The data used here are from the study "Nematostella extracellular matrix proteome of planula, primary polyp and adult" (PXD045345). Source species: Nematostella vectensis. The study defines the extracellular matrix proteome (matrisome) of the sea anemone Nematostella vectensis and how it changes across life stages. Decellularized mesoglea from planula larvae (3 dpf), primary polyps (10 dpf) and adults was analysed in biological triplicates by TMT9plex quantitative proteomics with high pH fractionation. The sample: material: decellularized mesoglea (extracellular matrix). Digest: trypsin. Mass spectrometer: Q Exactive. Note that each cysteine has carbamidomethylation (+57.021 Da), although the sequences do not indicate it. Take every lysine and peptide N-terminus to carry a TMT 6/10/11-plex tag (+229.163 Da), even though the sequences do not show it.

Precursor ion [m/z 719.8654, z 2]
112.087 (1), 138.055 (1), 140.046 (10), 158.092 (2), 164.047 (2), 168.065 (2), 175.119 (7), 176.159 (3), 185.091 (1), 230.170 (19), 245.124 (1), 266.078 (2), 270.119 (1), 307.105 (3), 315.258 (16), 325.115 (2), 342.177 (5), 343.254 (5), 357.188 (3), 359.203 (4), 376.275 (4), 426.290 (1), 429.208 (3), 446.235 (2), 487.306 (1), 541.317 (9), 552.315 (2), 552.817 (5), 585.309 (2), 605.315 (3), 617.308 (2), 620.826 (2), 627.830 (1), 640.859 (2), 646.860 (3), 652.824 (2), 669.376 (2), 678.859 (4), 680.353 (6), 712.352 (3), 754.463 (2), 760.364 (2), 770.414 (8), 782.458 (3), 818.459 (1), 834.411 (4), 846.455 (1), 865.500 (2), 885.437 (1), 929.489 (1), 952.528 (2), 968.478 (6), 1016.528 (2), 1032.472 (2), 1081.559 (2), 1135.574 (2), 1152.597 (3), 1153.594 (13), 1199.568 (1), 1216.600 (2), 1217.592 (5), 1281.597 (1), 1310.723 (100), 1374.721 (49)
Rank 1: IM[Oxidation]DQLM[Oxidation]SPSR, probability 0.90
PTMs: oxidation on M2 and oxidation on M6 | Precursor error: +0.3 ppm | Backbone bonds with an ion: 6 of 9 | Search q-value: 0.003 | Protein: Metalloendopeptidase (NEMVEDRAFT_v1g172519, A7SNJ4) | Location: 15-24 | Organism: Nematostella vectensis | Measured neutral mass: 1437.716 Da | Residues the ladder does not order: M2-D3, Q4-L5, P8-S9
Ion assignments: 175.119 = y1 +R; 359.203 = y3 +PS; 446.235 = y4 +S; 834.411 = y7 +QLM[Oxidation]; 343.254 = b1 +I; 605.315 = b3 +M[Oxidation]D; 846.455 = b5 +QL; 158.092 = y1-NH3; 245.124 = y2-NH3; 342.177 = y3-NH3; 429.208 = y4-NH3; 770.414 = y7-CH4SO; 885.437 = y8-CH4SO; 1032.472 = y9-CH4SO; 426.290 = b2-CH4SO; 541.317 = b3-CH4SO; 669.376 = b4-CH4SO; 782.458 = b5-CH4SO; 929.489 = b6-CH4SO; 1016.528 = b7-CH4SO; 315.258 = a1; 818.459 = a5; 112.087 = Imm-R-NH3; 230.170 = cleaved tag